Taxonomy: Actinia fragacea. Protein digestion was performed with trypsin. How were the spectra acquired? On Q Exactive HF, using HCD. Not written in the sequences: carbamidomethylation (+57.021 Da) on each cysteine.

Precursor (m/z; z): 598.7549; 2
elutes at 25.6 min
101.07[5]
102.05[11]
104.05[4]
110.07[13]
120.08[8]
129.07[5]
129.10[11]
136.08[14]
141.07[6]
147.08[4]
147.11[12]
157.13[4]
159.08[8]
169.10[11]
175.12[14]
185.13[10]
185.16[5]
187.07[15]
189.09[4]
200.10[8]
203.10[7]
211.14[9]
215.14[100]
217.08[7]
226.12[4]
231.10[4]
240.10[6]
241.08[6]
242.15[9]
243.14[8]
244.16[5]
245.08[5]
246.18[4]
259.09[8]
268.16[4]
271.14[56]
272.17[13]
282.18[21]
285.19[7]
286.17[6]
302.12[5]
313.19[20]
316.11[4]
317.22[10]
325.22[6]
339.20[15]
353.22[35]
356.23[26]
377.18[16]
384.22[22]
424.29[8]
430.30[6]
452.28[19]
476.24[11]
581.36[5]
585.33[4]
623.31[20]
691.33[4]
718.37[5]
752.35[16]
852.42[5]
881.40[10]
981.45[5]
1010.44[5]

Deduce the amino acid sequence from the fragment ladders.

With m/z 598.7549 and charge 2+, the precursor has a neutral mass of 1195.495 Da.

Starting from water plus a proton (19.018), the y series reads from the C-terminus:
y1 175.12: +156.10 = R
y3 377.18: +202.06 = tentatively A + M, or D + S, order unknown
y4 476.24: +99.06 = V
y5 623.31: +147.07 = F
y6 752.35: +129.04 = E
y7 881.40: +129.05 = E
y8 1010.44: +129.04 = E
What is left from the last y ion to MH+: 186.06 = tentatively W, or A + D, or E + G, order unknown

The b-ion series, read from the N-terminus, with a start of 1.007 (one proton):
b? 187.07: +186.06 = tentatively W, or A + D, or E + G, order unknown
b? 316.11: +129.04 = E

These singly charged ions give only part of the sequence: [186.06 Da]EEEFV[202.06 Da]R.

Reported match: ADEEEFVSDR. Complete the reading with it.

Gap 186.06 -> AD (186.064)
Gap 202.06 -> SD (202.059)
The whole peptide comes to 1195.499 Da, against 1195.495 measured.

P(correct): 99%
Peak annotations: Imm-E = 102.05; Imm-F = 120.08; a2 = 159.08; y1 = 175.12; b2 = 187.07; b3 = 316.11; y3 = 377.18; y4 = 476.24; y5 = 623.31; y6 = 752.35; y7 = 881.40; y8 = 1010.44